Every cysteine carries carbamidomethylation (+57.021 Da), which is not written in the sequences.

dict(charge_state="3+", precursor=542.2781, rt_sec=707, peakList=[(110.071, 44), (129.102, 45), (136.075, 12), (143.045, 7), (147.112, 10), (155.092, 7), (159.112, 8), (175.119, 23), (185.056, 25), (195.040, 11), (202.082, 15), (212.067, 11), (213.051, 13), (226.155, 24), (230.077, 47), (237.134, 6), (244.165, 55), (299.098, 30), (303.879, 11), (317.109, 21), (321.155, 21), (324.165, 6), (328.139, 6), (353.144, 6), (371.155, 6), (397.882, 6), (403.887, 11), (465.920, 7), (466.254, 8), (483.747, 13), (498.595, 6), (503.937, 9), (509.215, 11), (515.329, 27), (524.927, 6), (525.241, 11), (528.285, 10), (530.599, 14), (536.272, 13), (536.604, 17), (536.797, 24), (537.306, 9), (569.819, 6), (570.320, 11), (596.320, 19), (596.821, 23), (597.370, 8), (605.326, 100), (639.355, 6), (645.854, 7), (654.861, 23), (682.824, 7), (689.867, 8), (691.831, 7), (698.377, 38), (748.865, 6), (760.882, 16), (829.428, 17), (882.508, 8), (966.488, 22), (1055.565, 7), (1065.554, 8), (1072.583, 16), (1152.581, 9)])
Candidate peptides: {"DNSVHW(kyn)ERPQKPK": "90%"}
Mods: oxidation to kynurenine on W6 | Theoretical neutral mass: 1623.8118 Da | Error: +0.4 ppm | Intensity explained: 66% | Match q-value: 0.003 | Protein's organism: Homo sapiens
Annotation:
- 110.071: H immonium
- 129.102: y1-H2O
- 147.112: y1
- 202.082: a2
- 212.067: b2-H2O
- 213.051: b2-NH3
- 226.155: y2-H2O
- 230.077: b2
- 237.134: internal VH
- 244.165: y2
- 299.098: b3-H2O
- 317.109: b3
- 324.165: internal SVH
- 328.139: internal HW(kyn)
- 465.920: y11 3+
- 466.254: y11 3+ M+1
- 503.937: y12 3+
- 528.285: y8-NH3 2+
- 536.272: precursor-H2O 3+
- 536.604: precursor-NH3 3+
- 536.797: y8 2+
- 596.320: y9-H2O 2+
- 596.821: y9-H2O 2+ M+1
- 597.370: y5
- 605.326: y9 2+
- 645.854: y10-H2O 2+
- 654.861: y10 2+
- 682.824: b11-NH3 2+
- 689.867: y11-NH3 2+
- 698.377: y11 2+
- 882.508: y7
- 1055.565: y8-NH3
- 1072.583: y8

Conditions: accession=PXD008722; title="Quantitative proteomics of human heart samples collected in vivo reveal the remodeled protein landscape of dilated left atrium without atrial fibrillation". The sample was sourced from Homo sapiens. Sample details: material: right atrium biopsy; clinical group: mitral valve regurgitation; fraction: 12. Proteolysis was carried out with trypsin. Spectra from Q Exactive, fragmentation method HCD.